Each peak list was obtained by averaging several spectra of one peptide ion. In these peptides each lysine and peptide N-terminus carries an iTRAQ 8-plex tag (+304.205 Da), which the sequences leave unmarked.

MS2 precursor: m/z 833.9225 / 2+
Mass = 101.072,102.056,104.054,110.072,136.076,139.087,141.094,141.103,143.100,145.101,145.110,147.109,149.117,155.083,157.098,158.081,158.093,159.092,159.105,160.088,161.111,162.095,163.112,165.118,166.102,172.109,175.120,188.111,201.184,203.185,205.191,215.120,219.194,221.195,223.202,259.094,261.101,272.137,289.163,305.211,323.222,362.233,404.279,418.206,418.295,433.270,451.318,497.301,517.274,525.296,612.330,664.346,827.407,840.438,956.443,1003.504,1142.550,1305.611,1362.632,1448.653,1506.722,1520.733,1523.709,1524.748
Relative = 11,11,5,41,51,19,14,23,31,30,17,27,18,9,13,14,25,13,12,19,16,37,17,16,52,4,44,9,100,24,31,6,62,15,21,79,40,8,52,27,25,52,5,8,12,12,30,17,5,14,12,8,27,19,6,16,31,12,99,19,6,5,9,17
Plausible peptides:
#1 GYSVEYFVEGGR [0.99]
Calculated mass: 1665.8305 Da; Intensity explained: 29%; Source protein: Glycerol-3-phosphate acyltransferase (plsB, P0A7A7); Location: 377-388
Annotation: y1 175.120 | y3 289.163 | y4 418.206 | y5 517.274 | y6 664.346 | y7 827.407 | y8 956.443 | y10 1142.550 | y11 1305.611 | b1 362.233 | b2 525.296 | b3 612.330 | b5 840.438 | b6 1003.504 | y1-17 158.093 | y3-17 272.137 | a2 497.301 | imm E 102.056 | imm Y 136.076 | cleaved tag 305.211

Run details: The sample under study is from Escherichia coli. The fragmentation method was HCD.